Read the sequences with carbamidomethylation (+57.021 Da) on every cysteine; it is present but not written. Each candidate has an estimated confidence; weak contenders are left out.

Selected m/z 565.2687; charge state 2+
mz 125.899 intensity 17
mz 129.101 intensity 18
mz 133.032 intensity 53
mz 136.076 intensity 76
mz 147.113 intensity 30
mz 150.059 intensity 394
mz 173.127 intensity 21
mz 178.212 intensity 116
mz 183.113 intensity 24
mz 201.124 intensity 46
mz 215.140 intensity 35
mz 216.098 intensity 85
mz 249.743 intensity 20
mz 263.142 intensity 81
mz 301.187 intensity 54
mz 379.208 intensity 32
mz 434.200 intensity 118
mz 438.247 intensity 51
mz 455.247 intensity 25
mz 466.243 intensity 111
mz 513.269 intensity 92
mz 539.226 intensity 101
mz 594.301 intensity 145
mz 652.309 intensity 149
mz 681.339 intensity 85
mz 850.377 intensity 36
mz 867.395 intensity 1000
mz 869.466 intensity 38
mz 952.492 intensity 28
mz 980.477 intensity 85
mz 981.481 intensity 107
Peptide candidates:
1. SQLHQSADLM (99%)
Elemental formula: C46H76N14O17S; Error: -0.5 ppm; Matched intensity: 70%; Protein's organism: Trichoplusia ni; Precursor neutral mass: 1128.523 Da; Specificity: one end was not made by the enzyme; Order not shown by the fragments: S1-Q2, L3-H4, A7-D8
Fragment ions: 150.059 = y(1), 263.142 = y(2), 216.098 = b(2), 466.243 = b(4), 594.301 = b(5), 681.339 = b(6), 867.395 = b(8), 434.200 = b(8)(2+), 980.477 = b(9), 850.377 = b(8)-NH3, 301.187 = a(3), 438.247 = a(4), 952.492 = a(9), 379.208 = QLH internal

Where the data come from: The study covers Spodoptera frugiperda and Trichoplusia ni. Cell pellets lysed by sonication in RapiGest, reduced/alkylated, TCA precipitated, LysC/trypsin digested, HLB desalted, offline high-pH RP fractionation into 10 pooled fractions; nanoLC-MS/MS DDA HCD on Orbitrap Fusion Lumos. Recorded for this sample: strain: High Five; material: cells; extract: tryptic peptides, high pH reversed-phase prefractionated; method: MaxQuant Andromeda peak list, HCD FTMS. The digestion used trypsin. Charge deconvolution was applied to those fragments whose charge was readable.